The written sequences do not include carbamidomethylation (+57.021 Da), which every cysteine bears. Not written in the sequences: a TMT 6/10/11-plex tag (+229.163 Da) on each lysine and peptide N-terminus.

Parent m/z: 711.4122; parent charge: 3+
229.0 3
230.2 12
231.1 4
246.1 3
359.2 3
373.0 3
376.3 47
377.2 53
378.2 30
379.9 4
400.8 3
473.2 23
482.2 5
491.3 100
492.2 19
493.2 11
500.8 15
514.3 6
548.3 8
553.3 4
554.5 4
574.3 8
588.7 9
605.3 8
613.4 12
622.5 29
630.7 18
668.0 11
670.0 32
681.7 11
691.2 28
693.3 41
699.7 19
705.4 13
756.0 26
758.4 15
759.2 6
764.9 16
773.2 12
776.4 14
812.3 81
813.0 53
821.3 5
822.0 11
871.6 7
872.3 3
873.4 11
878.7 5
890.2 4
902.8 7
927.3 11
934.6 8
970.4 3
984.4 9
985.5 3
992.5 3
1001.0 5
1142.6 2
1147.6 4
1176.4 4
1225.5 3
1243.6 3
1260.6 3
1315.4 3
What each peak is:
- 376.3: y1+
- 491.3: y2+
- 246.1: y2++
- 705.4: y4+
- 776.4: y5+
- 514.3: b7++
- 1142.6: b8+
- 1243.6: b9+
- 622.5: b9++
- 764.9: b12++
- 359.2: y1-NH3+
- 473.2: y2-H2O+
- 758.4: y5-H2O+
- 871.6: y6-H2O+
- 613.4: b9-H2O++
- 670.0: b10-H2O++
- 756.0: b12-H2O++
- 812.3: b13-H2O++
- 492.2: y2+ isotope
- 759.2: y5-H2O+ isotope
Putative peptide: LVQQDLTDTLATLDK (99%)
Chemical formula: C88[13C]8H164N20[15N]2O31; Calculated monoisotopic mass: 2131.2142 Da; Error: +0.3 ppm; Cleavages seen: 8 of 14; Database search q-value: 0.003; Source protein: Mechanosensitive channel MscK (mscK, P77338); Organism: Escherichia coli; Residues the ladder does not order: L1-T7

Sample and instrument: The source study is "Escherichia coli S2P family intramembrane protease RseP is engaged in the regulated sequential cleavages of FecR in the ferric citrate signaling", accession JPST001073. Sample: Escherichia coli. Sample conditions: strain: K-12 ΔrseA ΔrseP (KK377); material: cells; extract: membrane fraction; medium: L broth with 0.4% glucose, 1 mM IPTG, 1 mM cAMP; time: mid-log phase; method: TMT 6-plex, SPS-MS3, Orbitrap Fusion Lumos, CID ion trap MS2; tmt channels: RseP wild type and RseP(E23Q) mutant, 3 replicates each. Digested with trypsin. Fragment m/z values are accurate only to about 0.5.